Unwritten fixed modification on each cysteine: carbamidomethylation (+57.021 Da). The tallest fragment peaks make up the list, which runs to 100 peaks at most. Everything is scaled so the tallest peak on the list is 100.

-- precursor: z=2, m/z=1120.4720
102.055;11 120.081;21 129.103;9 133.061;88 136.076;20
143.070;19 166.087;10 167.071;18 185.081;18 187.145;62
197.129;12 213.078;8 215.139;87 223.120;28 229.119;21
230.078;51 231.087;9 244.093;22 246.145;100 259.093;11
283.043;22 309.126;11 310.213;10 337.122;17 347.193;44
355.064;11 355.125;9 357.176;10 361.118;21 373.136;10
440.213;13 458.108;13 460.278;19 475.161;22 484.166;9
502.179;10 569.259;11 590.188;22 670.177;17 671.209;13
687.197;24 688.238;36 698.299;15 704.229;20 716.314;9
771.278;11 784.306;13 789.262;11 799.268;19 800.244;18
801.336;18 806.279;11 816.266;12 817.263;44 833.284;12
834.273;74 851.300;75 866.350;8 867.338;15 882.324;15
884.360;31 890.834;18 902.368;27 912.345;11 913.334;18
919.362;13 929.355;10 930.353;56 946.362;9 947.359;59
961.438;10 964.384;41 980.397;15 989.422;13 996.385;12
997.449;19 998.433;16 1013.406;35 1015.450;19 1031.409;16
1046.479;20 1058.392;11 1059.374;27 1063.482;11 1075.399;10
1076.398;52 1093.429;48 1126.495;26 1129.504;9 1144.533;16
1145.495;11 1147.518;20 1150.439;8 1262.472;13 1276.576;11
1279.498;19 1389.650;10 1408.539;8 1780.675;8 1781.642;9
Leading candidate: DNMNDNFLEGEEENELTLN
Confidence in the match: 0.99
Theoretical neutral mass: 2238.9223 Da
Precursor error: +3.2 ppm
Matched intensity: 53%
Bonds covered: 15 of 18
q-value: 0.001
Protein match: Secretogranin-1 (CHGB, P05060)
Protein positions: 540-558
Protein's organism: Homo sapiens
Residues whose order the peaks leave open: D1-N2, E13-E15
Annotation: 102.055 [imm. E], 120.081 [imm. F], 133.061 [y1], 187.145 [internal-LT-CO], 197.129 [internal-LT-H2O], 215.139 [internal-LT], 229.119 [y2-NH3], 230.078 [b2], 244.093 [internal-EN], 246.145 [y2], 259.093 [internal-EE], 347.193 [y3], 355.125 [internal-EEN-H2O], 357.176 [internal-NEL], 361.118 [b3], 373.136 [internal-EEN], 460.278 [y4], 475.161 [b4], 502.179 [internal-EEEN], 590.188 [b5], 687.197 [b6-NH3], 704.229 [b6], 833.284 [b7-H2O], 834.273 [b7-NH3], 851.300 [b7], 946.362 [b8-H2O], 947.359 [b8-NH3], 961.438 [y8], 964.384 [b8], 1076.398 [b9-NH3], 1093.429 [b9], 1129.504 [y10-H2O], 1147.518 [y10], 1150.439 [b10], 1262.472 [b11-NH3], 1279.498 [b11], 1389.650 [y12], 1408.539 [b12], 1780.675 [b15]

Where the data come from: Taxonomy: Homo sapiens. Recorded for this sample: genotype: CPE knockout. The samples were not digested with a protease. Instrument used: Orbitrap Exploris 480.